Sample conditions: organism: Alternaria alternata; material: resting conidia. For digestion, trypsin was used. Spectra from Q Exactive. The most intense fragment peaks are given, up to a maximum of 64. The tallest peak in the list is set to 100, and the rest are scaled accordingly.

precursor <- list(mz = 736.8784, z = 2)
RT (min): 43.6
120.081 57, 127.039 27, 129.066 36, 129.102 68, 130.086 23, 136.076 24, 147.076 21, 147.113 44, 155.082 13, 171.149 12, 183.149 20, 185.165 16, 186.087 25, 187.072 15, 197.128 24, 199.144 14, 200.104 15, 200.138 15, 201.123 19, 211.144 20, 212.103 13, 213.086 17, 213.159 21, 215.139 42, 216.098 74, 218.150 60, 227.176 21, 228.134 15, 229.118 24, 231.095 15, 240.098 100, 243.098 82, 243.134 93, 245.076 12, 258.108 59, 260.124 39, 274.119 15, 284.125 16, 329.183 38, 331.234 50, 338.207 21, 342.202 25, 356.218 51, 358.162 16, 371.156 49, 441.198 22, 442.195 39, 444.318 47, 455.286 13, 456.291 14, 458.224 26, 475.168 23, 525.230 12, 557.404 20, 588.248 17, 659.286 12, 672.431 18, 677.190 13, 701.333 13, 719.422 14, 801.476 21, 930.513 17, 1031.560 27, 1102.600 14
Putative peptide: [Acetyl]-AEQATEEDILLAK
Estimated confidence: 99%
Modifications: acetylation on the N-terminus | Molecular formula: C63H105N15O25 | Precursor mass error: +1.1 ppm | Intensity explained: 38% | Backbone bonds with an ion: 11 of 12 | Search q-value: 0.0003 | Source protein: Arginine N-methyltransferase 2 (AA0117_g7532, A0A4Q4NCD9) | Neutral mass: 1471.742 Da
Annotated peaks:
129.102,y_1-H2O
130.086,y_1-NH3
147.113,y_1
200.138,y_2-H2O
201.123,y_2-NH3
218.150,y_2
243.098,b_2
331.234,y_3
342.202,internal-DIL
358.162,internal-EDI
371.156,b_3
442.195,b_4
444.318,y_4
455.286,internal-DILL
475.168,internal-TEED
525.230,b_5-H2O
557.404,y_5
672.431,y_6
801.476,y_7
930.513,y_8
1031.560,y_9
1102.600,y_10